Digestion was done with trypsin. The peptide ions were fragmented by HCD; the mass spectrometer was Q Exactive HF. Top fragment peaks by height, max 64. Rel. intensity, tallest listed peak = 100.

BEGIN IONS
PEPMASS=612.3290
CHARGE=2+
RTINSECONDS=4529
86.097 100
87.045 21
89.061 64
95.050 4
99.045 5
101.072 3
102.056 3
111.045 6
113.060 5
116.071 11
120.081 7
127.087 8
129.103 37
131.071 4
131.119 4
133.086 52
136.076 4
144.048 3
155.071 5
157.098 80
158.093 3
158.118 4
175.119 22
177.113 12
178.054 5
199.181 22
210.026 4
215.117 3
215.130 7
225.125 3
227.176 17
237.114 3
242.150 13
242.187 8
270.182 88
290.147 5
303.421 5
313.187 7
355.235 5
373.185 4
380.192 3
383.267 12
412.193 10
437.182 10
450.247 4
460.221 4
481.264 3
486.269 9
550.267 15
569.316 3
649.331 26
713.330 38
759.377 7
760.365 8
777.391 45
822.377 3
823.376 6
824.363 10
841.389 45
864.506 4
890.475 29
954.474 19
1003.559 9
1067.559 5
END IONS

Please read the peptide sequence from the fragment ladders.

The precursor sits at m/z 612.3290 with charge 2+, so the neutral mass is 1222.643 Da.

y series (read from the C-terminus; start 19.018, water plus a proton):
y1 175.119: +156.101 = R
y2 290.147: +115.028 = D
y3 437.182: +147.035 = M(+15.99)
y4 550.267: +113.085 = L/I
y5 713.330: +163.063 = Y
y6 841.389: +128.059 = Q
y7 954.474: +113.085 = L/I
y8 1067.559: +113.085 = L/I
From the end of the y ladder to the whole peptide (MH+): 156.09 = maybe R, or G + V; order not shown

b series, reading in from the N-terminus, initial value a proton (1.007):
b ion 157.098: +156.091 = maybe R, or G + V; order not shown
b ion 270.182: +113.084 = L/I
b ion 383.267: +113.085 = L/I

That gives (156.091 Da)LLQYLM(+15.99)DR; these steps do not settle the rest. Any L could be I.

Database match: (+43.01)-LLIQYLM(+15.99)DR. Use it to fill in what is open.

156.091: (+43.01)-L, 156.090 by calculation
The peptide's calculated mass is 1222.638 Da.

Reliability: 0.90
Peak labels: 175.119 = y1; 290.147 = y2; 437.182 = y3; 550.267 = y4; 713.330 = y5; 841.389 = y6; 954.474 = y7; 1067.559 = y8; 157.098 = b1; 270.182 = b2; 383.267 = b3; 158.093 = y1-17; 373.185 = y3-64; 486.269 = y4-64; 649.331 = y5-64; 777.391 = y6-64; 823.376 = y6-18; 824.363 = y6-17; 412.193 = y6-18^2+; 890.475 = y7-64; 1003.559 = y8-64; 129.103 = a1; 242.187 = a2; 199.181 = LI-28 internal; 227.176 = LI internal; 242.150 = IQ internal; 355.235 = LIQ internal; 86.097 = Imm-L/I; 101.072 = Imm-Q; 136.076 = Imm-Y